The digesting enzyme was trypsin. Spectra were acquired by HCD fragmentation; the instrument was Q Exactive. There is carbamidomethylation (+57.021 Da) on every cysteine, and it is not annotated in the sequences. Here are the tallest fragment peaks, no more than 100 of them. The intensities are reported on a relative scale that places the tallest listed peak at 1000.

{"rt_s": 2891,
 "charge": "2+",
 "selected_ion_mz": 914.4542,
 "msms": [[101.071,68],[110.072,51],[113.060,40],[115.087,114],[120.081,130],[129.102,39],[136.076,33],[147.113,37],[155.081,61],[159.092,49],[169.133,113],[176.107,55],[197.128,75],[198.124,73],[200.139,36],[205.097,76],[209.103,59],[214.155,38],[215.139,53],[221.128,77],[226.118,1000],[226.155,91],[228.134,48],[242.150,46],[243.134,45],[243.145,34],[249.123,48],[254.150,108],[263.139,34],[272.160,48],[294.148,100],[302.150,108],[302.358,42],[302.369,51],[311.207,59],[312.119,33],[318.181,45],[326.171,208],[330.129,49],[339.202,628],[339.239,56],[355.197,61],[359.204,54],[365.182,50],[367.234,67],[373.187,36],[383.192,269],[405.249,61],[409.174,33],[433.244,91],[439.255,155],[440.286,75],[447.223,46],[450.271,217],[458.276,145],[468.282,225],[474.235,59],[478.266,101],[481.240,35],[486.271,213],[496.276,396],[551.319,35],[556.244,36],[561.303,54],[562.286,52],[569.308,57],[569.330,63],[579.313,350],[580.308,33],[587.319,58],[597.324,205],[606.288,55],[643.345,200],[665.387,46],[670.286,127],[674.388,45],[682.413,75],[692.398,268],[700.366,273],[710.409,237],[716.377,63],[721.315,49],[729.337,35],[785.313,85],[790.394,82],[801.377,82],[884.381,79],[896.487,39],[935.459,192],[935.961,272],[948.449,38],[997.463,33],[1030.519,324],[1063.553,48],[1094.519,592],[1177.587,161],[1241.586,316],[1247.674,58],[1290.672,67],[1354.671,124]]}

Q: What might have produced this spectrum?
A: FTPQIFPIVDNFDM[Oxidation]K
Match confidence: almost certain

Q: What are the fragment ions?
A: 101.071 Imm-Q, 120.081 Imm-F, 129.102 y1-H2O, 147.113 y1, 221.128 a2, 249.123 b2, 294.148 y2, 318.181 a3, 409.174 y3, 474.235 b4, 556.244 y4, 569.308 b5-H2O, 587.319 b5, 606.288 y5-CH4SO, 670.286 y5, 716.377 b6-H2O, 721.315 y6-CH4SO, 785.313 y6, 790.394 y13^2+, 884.381 y7, 997.463 y8, 1030.519 y9-CH4SO, 1094.519 y9, 1177.587 y10-CH4SO, 1241.586 y10, 1290.672 y11-CH4SO, 1354.671 y11

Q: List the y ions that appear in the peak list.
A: y1, y2, y3, y4, y5, y6, y7, y8, y9, y10, y11 and y13.